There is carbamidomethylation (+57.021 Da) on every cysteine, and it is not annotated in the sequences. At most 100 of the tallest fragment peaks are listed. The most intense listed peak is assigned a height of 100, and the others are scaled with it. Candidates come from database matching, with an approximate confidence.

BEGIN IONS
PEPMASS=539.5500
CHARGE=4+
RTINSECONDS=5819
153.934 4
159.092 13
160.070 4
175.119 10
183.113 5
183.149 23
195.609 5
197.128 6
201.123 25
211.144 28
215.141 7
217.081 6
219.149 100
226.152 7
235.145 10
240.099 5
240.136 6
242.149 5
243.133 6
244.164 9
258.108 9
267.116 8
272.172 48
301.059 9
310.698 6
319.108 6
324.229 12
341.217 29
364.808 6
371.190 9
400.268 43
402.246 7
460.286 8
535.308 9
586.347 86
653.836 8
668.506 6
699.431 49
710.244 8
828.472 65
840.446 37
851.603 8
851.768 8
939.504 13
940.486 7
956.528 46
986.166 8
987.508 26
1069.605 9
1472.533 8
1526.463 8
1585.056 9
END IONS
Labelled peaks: a2 (219.149) | y4 (586.347) | y6 (828.472) | y5 (699.431) | y2 (272.172) | y7 (956.528) | y3 (400.268) | internal PL (211.144) | internal PL-CO (183.149) | y7-NH3 (939.504) | W immonium (159.092) | internal PLL (324.229) | y1 (175.119) | internal IQE (371.190) | y8++ (535.308) | y8 (1069.605) | internal QE (258.108) | internal EL-CO (215.141) | internal EL (243.133) | internal SE (217.081) | internal QE-H2O (240.099) | internal IQ (242.149)
Top hit: VFGDSEKPLLIQELWKPR 90%
Modifications: none
Theoretical neutral mass: 2154.1837 Da
Precursor mass error: -5.9 ppm
Matched intensity: 67%
Bonds covered: 8 of 17
Source protein: Ras-associating and dilute domain-containing protein (RADIL, Q96JH8)
Location: 133-150
Observed mass: 2154.171 Da
Order not shown by the fragments: V1-L10

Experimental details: The sample was prepared from Homo sapiens. The sample: material: cultured cells; fraction: HILIC fraction 12. Enzyme: trypsin. Ions fragmented via HCD.